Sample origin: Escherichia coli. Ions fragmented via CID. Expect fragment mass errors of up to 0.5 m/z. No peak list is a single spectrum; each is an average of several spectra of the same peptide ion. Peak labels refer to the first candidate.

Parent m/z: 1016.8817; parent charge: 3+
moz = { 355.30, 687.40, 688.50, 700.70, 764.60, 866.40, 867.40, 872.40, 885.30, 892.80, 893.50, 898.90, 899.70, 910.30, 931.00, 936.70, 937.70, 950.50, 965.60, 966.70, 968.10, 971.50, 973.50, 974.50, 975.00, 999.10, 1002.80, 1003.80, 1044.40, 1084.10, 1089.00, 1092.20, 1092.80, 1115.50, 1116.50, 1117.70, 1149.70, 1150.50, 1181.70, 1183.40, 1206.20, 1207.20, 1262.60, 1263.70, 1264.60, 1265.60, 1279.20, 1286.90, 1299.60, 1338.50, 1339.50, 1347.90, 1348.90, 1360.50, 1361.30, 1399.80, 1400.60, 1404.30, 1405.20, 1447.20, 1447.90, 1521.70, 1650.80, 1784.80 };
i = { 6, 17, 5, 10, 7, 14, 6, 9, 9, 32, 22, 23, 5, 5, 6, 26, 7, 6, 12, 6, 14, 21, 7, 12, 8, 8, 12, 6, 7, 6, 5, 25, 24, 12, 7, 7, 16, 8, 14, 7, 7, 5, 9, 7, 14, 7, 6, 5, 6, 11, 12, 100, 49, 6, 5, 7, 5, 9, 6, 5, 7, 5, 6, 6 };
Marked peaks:
| m/z | ion |
|---|---|
| 687.40 | y6 |
| 872.40 | y8 |
| 973.50 | y9 |
| 1044.40 | y10 |
| 1115.50 | y11 |
| 1262.60 | y12 |
| 1399.80 | y13 |
| 700.70 | y13++ |
| 764.60 | y14++ |
| 1784.80 | y17 |
| 892.80 | y17++ |
| 950.50 | y18++ |
| 1092.20 | y21++ |
| 1206.20 | y23++ |
| 1347.90 | y25++ |
| 898.90 | y25+++ |
| 936.70 | y26+++ |
| 974.50 | y27+++ |
| 355.30 | b3 |
| 866.40 | b7 |
| 1264.60 | b11 |
| 1521.70 | b14 |
| 1002.80 | b18++ |
| 1089.00 | b20++ |
| 1117.70 | b21++ |
| 1181.70 | b22++ |
| 1286.90 | b24++ |
| 1360.50 | b25++ |
| 1447.20 | b27++ |
| 885.30 | b16-H2O++ or b16-NH3++ |
| 1149.70 | b10 or y22++ |
| 688.50 | y6 isotope |
| 867.40 | b7 isotope |
| 1116.50 | y11 isotope |
| 1263.70 | y12 isotope |
| 1265.60 | b11 isotope |
Peptide call: KLLPWIDGLLDAGEKHFAATGKPLFSSH
Match confidence: 99%
Other possibilities: nothing close
Protein: Fructose-bisphosphate aldolase class 2 (fbaA, P0AB71); Protein positions: 115-142; Order not fixed by the main ion series: P4-W5, I6-D7, G8-L10, A12-E14, P23-L24